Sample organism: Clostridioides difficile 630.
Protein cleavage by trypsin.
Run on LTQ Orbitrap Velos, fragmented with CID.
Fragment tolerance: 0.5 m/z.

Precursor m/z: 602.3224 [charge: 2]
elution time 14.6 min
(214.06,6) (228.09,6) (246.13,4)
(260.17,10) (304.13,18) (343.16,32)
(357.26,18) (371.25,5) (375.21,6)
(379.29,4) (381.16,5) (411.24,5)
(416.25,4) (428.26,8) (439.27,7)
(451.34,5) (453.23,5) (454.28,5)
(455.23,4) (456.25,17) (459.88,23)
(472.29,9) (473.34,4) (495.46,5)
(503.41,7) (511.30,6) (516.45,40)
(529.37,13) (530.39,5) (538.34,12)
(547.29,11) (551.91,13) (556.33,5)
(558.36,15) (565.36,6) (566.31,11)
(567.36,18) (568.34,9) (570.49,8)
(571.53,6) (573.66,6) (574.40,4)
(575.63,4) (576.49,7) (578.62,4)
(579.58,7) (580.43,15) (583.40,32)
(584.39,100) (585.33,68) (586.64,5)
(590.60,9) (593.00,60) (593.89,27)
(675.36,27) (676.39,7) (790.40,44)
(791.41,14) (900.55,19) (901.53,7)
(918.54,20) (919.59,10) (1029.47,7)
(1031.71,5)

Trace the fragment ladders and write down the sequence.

Given a precursor m/z of 602.3224 and a charge of 2+, the neutral mass equals 1202.630 Da.

Take water plus a proton (19.018) as the start and read the y series from the C-terminus:
y2 304.13: +285.11 = a gap that may be E + R, or V + W (this step gives no order)
y4 547.29: +243.16 = a gap that may be D + K/Q, or E + N, or G + W, or R + S (this step gives no order)
y5 675.36: +128.07 = K/Q
y6 790.40: +115.04 = D
y7 918.54: +128.14 = K/Q
y8 1031.71: +113.17 = L/I
The last y ion falls 171.93 short of MH+, which corresponds to a gap that may be A + T, or D + G (this step gives no order)

Reading the b ions from the N-terminus, with a proton (1.007) as the start:
b 529.37: +528.36 = a gap (residues unknown)
b 900.55: +371.18 = a gap (residues unknown)
b 1029.47: +128.92 = E
The gap from the last b ion to the whole peptide (MH+, less water) is 156.16, which corresponds to R

Together the steps give <gap 171.93>L(K/Q)D(K/Q)<gap 243.16>ER, with each open stretch written as its mass. Mass does not tell L from I, so L stands for either.

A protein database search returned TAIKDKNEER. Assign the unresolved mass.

171.93 = TA (calculated 172.085)
243.16 = NE (calculated 243.086)
Whole peptide: calculated 1202.626 Da, measured 1202.630.

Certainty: secure
Marked peaks: 304.13 -> y2; 547.29 -> y4; 675.36 -> y5; 790.40 -> y6; 918.54 -> y7; 459.88 -> y7^2; 1031.71 -> y8; 516.45 -> y8^2; 551.91 -> y9^2; 529.37 -> b5; 900.55 -> b8; 1029.47 -> b9; 416.25 -> y3-17; 511.30 -> b5-18; 593.00 -> p-18^2; 530.39 -> b5 M+1; 676.39 -> y5 M+1; 791.41 -> y6 M+1; 919.59 -> y7 M+1